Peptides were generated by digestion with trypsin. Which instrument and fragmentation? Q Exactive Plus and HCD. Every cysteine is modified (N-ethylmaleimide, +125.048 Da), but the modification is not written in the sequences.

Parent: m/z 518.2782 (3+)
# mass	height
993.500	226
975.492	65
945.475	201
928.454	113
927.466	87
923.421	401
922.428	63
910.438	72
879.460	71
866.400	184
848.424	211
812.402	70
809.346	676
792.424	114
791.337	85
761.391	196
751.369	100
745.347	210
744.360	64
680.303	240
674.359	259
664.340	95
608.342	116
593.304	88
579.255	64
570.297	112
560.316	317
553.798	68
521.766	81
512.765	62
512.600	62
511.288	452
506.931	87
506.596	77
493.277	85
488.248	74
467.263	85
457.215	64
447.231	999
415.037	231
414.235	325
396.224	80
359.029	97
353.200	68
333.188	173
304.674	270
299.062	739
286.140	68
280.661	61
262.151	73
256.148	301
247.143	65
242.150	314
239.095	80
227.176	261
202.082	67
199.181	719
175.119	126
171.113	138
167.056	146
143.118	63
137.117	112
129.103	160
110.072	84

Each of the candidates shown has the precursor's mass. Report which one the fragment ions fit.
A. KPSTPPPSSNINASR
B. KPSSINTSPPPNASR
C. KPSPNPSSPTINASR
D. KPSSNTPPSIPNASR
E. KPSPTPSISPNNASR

Candidate A.

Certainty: 99%
Peak annotations:
175.119  y1
202.082  int. SN
247.143  b5-H2O++
256.148  b5++
262.151  y2
280.661  y5++
286.140  int. PST
304.674  b6++
333.188  y3
353.200  b7++
396.224  b4-H2O
414.235  b4
447.231  y4
488.248  b10-H2O++
493.277  b5-H2O
511.288  b5
512.600  p-NH3+++
512.765  y10-H2O++
521.766  y10++
553.798  b11++
560.316  y5
570.297  y11++
608.342  b6
664.340  y13++
674.359  y6
744.360  y7-NH3
761.391  y7
792.424  b8
848.424  y8
879.460  b9
927.466  y9-H2O
928.454  y9-NH3
945.475  y9
975.492  b10-H2O
993.500  b10
Probably co-isolated: LIETQM[Oxidation]ER, charge 2, m/z 518.26; its peaks: b2 227.176, y4 579.255, y5 680.303, y6 809.346, y7 922.428